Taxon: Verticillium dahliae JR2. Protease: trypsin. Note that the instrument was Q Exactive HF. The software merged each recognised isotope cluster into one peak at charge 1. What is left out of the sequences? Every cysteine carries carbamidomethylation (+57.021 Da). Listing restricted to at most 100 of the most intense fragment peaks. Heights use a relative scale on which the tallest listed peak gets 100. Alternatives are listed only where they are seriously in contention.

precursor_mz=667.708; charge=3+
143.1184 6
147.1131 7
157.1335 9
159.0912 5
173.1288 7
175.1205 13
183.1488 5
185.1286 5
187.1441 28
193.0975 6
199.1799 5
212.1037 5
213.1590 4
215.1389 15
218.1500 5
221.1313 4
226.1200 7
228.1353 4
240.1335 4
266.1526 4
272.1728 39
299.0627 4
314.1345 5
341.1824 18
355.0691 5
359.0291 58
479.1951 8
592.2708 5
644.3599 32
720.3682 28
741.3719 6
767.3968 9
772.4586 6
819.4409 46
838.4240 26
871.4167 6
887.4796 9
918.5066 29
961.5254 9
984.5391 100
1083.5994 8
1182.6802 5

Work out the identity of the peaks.
984.5391 y9
819.4409 b6
644.3599 y6
918.5066 b7
720.3682 b5
187.1441 internal TL-CO
341.1824 internal PDK
215.1389 internal TL
157.1335 internal LA-CO
887.4796 y8
1083.5994 y10
479.1951 internal YEW
147.1131 y1
772.4586 y7
159.0912 immonium W
1182.6802 y11
314.1345 internal PDT
185.1286 internal LA
218.1500 y2
213.1590 internal LV

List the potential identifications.
KYEWLVVVPDKPDTLAK (confident)

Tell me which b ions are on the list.
b5, b6 and b7.

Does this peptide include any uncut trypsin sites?
1, on the C-terminal side of K1.

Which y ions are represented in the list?
y1, y2, y6, y7, y8, y9, y10 and y11.